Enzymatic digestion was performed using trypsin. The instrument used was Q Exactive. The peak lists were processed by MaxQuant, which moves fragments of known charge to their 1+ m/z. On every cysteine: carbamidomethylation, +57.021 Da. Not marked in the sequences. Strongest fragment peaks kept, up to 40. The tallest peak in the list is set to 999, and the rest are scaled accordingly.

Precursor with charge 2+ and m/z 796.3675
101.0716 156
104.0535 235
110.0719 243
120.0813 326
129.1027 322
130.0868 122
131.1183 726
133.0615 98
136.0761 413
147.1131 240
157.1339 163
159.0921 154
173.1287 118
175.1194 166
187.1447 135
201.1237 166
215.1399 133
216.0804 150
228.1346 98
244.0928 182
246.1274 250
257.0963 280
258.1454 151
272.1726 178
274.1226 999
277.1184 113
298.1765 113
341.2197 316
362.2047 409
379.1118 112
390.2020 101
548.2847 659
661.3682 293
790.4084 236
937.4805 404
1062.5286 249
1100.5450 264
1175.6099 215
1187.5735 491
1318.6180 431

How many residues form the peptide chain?
Peptide length = 12 residues.

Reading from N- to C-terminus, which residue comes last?
K, that is, lysine.

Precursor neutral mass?
The value is 1590.720 Da, the product of (m/z − 1.00728) and 2.

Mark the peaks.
{"147.1131": "y1", "362.2047": "y3", "548.2847": "y4", "661.3682": "y5", "790.4084": "y6", "937.4805": "y7", "1100.5450": "y8", "1187.5735": "y9", "1318.6180": "y10", "274.1226": "b2", "129.1027": "y1-H2O", "130.0868": "y1-NH3", "258.1454": "y2-NH3", "246.1274": "a2", "277.1184": "FE internal", "379.1118": "CMS internal", "390.2020": "FEI internal", "101.0716": "Imm-Q", "104.0535": "Imm-M", "120.0813": "Imm-F", "136.0761": "Imm-Y", "159.0921": "Imm-W"}

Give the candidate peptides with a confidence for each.
LCMSYFEIWSQK
Estimated confidence: 0.99

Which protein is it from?
Nodulin-like domain-containing protein (Tb07.2F2.150, Q57VL1), residues 409 to 420 (shared; other genes: 1).

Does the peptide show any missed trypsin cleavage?
Missed sites: 0.

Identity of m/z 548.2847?
The peak at m/z 548.2847 comes from y4, that is, the last 4 residues (WSQK), charge 1+.